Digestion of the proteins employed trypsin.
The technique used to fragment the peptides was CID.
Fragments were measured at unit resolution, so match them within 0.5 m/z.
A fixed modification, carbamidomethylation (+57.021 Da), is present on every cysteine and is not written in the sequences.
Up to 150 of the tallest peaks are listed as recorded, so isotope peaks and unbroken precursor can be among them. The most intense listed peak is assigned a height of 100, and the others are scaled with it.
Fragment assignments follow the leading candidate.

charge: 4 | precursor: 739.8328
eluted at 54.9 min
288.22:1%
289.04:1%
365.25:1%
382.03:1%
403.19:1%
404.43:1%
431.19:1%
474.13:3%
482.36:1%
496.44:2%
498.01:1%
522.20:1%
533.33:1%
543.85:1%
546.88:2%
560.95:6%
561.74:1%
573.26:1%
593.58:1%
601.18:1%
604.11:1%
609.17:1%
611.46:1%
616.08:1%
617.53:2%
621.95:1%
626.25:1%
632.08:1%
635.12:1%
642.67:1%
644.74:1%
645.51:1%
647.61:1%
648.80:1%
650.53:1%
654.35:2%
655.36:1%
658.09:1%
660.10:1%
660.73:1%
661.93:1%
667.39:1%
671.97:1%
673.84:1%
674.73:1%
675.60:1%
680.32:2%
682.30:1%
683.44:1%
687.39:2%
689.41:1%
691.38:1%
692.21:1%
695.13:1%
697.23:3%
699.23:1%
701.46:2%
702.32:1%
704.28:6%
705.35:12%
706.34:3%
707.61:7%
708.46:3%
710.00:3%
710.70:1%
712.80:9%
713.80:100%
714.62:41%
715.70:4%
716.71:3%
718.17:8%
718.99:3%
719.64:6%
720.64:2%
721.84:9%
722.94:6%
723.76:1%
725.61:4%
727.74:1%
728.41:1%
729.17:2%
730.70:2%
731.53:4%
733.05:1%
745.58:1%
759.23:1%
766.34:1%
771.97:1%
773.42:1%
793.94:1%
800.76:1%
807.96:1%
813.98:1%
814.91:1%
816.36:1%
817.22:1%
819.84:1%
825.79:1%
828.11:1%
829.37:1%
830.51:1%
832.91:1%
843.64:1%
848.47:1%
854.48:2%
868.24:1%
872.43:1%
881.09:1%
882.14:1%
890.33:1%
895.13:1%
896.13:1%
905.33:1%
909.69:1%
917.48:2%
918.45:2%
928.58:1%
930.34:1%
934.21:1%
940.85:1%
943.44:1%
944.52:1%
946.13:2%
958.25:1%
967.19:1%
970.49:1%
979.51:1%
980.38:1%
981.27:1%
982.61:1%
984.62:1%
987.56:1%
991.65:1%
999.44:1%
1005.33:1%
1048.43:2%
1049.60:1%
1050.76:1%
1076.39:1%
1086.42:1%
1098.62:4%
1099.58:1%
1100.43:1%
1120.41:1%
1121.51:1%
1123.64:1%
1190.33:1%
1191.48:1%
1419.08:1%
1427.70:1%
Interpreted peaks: -
First choice: no peptide assigned
Neutral mass: 2955.302 Da